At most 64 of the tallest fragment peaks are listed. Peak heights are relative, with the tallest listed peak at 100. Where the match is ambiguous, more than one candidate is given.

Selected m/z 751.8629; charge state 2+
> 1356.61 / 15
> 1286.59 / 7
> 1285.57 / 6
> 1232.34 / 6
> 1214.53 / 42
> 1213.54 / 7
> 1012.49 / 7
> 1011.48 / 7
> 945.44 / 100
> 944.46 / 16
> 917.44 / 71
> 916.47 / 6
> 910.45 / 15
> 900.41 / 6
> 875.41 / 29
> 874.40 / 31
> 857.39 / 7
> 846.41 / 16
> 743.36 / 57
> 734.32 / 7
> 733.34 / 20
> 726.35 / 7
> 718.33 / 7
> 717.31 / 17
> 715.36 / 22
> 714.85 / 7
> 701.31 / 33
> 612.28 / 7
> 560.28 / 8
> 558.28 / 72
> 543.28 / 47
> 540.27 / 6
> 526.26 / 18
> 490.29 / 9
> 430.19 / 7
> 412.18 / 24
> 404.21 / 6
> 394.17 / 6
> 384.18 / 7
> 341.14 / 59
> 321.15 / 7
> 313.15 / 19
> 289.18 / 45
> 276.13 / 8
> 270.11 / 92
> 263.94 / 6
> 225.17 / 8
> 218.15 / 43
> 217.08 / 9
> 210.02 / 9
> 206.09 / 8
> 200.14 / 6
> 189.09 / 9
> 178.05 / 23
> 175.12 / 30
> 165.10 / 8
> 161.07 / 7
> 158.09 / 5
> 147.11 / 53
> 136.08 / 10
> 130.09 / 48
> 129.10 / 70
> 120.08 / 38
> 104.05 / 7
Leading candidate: RLTGN(deam)AEMAPGDAAK, 0.90
Modified residues: deamidation on N5
Calculated monoisotopic mass: 1501.7195 Da
Precursor error: -5.5 ppm
Share of listed intensity explained: 66%
Backbone bonds with an ion: 8 of 14
Source protein: Large ribosomal subunit protein bL35 (rpmI, O88059)
Order taken from the database: R1-N5, A6-E7, P10-G11
What each peak is: b9 at 945.44, int(PGD) at 270.11, y6 at 558.28, a9 at 917.44, y1-H2O at 129.10, int(APGD) at 341.14, b7 at 743.36, y1 at 147.11, y1-NH3 at 130.09, b5 at 543.28, y3 at 289.18, y2 at 218.15, b12 at 1214.53, b8 at 874.40, int(PGDAA) at 412.18, b5-NH3 at 526.26, a8 at 846.41, b14 at 1356.61, immonium M at 104.05, y6-H2O at 540.27, y4 at 404.21, y2-H2O at 200.14, b13 at 1285.57

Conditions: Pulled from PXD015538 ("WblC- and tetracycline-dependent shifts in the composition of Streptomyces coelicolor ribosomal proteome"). Sample species: Streptomyces coelicolor A3(2). Sample details: strain: A3(2); material: 70S ribosome fraction; genotype: wblC deletion mutant; treatment: tetracycline; dose: 0.25 µg/ml; time: 2 h. Enzyme: trypsin. Fragmentation: HCD; instrument: Q Exactive.